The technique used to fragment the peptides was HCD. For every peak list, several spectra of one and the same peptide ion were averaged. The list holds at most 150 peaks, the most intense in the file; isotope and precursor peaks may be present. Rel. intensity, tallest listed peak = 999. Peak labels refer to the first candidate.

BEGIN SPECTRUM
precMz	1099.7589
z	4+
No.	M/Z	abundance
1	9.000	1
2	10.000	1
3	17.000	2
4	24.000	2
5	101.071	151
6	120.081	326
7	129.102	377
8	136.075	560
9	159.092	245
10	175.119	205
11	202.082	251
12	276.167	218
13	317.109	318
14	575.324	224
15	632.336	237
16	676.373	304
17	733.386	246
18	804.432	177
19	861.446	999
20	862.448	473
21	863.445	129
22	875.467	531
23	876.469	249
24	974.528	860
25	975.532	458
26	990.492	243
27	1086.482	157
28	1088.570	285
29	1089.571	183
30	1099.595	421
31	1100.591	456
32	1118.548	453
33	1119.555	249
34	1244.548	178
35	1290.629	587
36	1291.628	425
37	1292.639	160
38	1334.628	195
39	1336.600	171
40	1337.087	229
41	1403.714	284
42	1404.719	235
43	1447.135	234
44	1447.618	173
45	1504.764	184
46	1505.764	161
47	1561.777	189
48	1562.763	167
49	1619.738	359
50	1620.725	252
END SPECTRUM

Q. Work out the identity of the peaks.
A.
m/z 175.119: y1
m/z 276.167: y2
m/z 575.324: y5
m/z 676.373: y6
m/z 804.432: y7
m/z 875.467: y8
m/z 990.492: y9
m/z 1118.548: y11
m/z 1334.628: y13
m/z 1619.738: y16
m/z 1086.482: y20 2+
m/z 1336.600: y24 2+
m/z 632.336: b6
m/z 733.386: b7
m/z 861.446: b8
m/z 974.528: b9
m/z 1088.570: b10
m/z 1290.629: b12
m/z 1403.714: b13
m/z 1504.764: b14
m/z 1561.777: b15
m/z 202.082: internal-NS
m/z 317.109: internal-NSD
m/z 101.071: Q immonium
m/z 120.081: F immonium
m/z 136.075: Y immonium
m/z 159.092: W immonium
m/z 862.448: b8 iso1
m/z 863.445: b8 iso2
m/z 876.469: y8 iso1
m/z 975.532: b9 iso1
m/z 1089.571: b10 iso1
m/z 1119.555: y11 iso1
m/z 1291.628: b12 iso1
m/z 1292.639: b12 iso2
m/z 1337.087: y24 2+ iso1
m/z 1404.719: b13 iso1
m/z 1505.764: b14 iso1
m/z 1562.763: b15 iso1
m/z 1620.725: y16 iso1

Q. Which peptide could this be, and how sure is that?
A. LGFKGETQINSDLTGYGQWEYNFQGNNSEGADAQTGNKTR
Confidence in the match: 0.99
Other possibilities: none close

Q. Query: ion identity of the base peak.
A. m/z 861.446 is labelled b8, which refers to the first 8 residues (LGFKGETQ), charge 1+.

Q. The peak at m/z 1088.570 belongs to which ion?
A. The ion observed at m/z 1088.570 is b10. It represents the first 10 residues (LGFKGETQIN), charge 1+.

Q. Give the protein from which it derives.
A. Outer membrane porin F (ompF, P02931), residues 65 to 104.

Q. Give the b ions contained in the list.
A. b6, b7, b8, b9, b10, b12, b13, b14 and b15.